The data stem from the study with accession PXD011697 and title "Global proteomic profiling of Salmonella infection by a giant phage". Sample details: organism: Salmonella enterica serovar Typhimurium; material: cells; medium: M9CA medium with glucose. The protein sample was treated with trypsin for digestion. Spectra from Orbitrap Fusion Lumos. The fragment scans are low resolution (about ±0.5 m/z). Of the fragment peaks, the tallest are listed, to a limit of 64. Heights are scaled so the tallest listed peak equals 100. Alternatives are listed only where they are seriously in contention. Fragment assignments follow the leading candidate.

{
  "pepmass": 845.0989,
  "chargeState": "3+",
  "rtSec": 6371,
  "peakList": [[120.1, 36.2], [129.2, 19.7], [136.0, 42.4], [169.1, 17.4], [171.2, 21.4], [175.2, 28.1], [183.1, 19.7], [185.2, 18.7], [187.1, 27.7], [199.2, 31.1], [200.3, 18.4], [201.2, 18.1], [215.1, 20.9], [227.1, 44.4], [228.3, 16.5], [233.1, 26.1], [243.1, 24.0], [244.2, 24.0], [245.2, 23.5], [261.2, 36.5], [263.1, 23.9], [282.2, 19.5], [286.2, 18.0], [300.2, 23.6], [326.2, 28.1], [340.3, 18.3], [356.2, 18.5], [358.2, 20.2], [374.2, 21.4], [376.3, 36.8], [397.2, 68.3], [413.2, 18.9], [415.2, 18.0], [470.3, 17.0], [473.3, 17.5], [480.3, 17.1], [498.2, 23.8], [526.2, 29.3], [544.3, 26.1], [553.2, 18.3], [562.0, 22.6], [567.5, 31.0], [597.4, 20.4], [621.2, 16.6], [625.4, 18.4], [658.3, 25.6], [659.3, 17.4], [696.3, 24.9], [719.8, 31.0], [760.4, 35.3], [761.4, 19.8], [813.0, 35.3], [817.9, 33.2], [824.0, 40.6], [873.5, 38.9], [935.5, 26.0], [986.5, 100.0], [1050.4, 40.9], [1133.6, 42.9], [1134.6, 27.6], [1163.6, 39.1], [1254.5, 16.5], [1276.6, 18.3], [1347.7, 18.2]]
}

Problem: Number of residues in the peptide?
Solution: Residues: 23.

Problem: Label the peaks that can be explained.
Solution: 175.2 -> y1, 621.2 -> y5, 935.5 -> y8, 1163.6 -> y10, 1276.6 -> y11, 1347.7 -> y12, 824.0 -> y15++, 873.5 -> y16++, 986.5 -> y18++, 658.3 -> y18+++, 187.1 -> b2, 300.2 -> b3, 415.2 -> b4, 562.0 -> b5, 169.1 -> b2-H2O, 282.2 -> b3-H2O, 397.2 -> b4-H2O, 1050.4 -> y9 or b20++, 120.1 -> imm. F

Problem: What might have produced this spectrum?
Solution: EGLDM[Oxidation]PEVSLVAILDADKEGFLR
Confidence: 0.99
Lower-ranked matches: none found